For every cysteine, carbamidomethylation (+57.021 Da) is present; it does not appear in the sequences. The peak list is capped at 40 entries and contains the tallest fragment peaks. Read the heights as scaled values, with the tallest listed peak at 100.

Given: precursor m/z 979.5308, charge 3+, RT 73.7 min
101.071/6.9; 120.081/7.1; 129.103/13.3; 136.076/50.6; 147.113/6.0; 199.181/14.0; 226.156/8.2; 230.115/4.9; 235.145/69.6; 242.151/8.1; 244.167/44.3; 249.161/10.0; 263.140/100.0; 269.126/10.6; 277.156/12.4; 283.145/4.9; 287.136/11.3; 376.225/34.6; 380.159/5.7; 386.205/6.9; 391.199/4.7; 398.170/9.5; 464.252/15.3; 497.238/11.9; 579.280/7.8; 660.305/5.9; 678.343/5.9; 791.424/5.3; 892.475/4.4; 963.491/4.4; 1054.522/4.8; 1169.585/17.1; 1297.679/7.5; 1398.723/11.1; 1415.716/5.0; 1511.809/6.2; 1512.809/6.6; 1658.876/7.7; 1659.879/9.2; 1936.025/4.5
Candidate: VYLIQGTQVYIFLTKGGYTLVDGYPK
Probability: 99%
Not ruled out: none
Chemical formula: C141H214N30O38
Mass error: -1.0 ppm
Explained intensity: 88%
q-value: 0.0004
Precursor neutral mass: 2935.571 Da
Ions assigned:
147.113,y1
244.167,y2
464.252,y4
579.280,y5
678.343,y6
791.424,y7
892.475,y8
1169.585,y11
1297.679,y12
1398.723,y13
1511.809,y14
1658.876,y15
263.140,b2
376.225,b3
129.103,y1-H2O
226.156,y2-H2O
235.145,a2
230.115,internal TQ
242.151,internal IQ
249.161,internal YL-CO
269.126,internal QGT-H2O
277.156,internal YL
287.136,internal QGT
386.205,internal GTQV
391.199,internal QVY
101.071,immonium Q
120.081,immonium F
136.076,immonium Y
1512.809,y14 isotope
1659.879,y15 isotope

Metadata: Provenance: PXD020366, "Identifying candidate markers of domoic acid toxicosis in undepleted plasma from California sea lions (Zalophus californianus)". The sample was prepared from Zalophus californianus. Conditions of this sample: material: plasma, undepleted. Proteins were subjected to digestion with trypsin. Mass spectrometer used: Orbitrap Fusion Lumos.